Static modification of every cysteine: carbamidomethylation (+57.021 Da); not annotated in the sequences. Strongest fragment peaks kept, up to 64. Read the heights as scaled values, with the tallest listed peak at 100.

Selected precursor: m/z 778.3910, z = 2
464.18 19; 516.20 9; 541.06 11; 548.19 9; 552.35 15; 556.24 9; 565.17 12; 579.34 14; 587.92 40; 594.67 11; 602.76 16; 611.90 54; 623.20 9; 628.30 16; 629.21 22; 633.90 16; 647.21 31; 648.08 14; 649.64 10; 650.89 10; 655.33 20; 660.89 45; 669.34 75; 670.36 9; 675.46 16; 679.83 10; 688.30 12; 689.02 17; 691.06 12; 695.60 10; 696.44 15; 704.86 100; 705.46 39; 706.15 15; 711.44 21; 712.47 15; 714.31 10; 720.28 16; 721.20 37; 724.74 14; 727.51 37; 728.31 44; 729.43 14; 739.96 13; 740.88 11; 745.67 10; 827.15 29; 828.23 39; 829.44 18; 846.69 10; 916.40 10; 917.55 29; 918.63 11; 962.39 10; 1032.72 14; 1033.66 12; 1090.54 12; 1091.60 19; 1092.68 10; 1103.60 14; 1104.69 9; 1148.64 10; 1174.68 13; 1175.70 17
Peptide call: DRFKKEIDAAYAE [confident]
Error: -0.2 ppm; Bond coverage: 8 of 12; Source protein: Long-chain-fatty-acid--CoA ligase 1 (lcf1, O60135); Residues: 664-676; Protein's organism: Schizosaccharomyces pombe; Residues whose order the peaks leave open: R2-K5, E6-I7
Explained peaks:
587.92 b10^2+
669.34 b11^2+
675.46 b5
704.86 b12^2+
721.20 y12^2+
917.55 b7
918.63 b7 M+1
1032.72 b8
1103.60 b9
1104.69 b9 M+1
1174.68 b10

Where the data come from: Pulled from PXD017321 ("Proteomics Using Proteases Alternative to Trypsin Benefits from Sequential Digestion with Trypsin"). Organism: Schizosaccharomyces pombe OY26. Sample details: strain: oy26; material: whole cell lysate; extract: in-gel digest with AspN. The protease here was Asp-N. Instrument = LTQ Orbitrap Elite; fragmentation = CID. Low-resolution MS/MS; allow 0.5 m/z on fragment masses.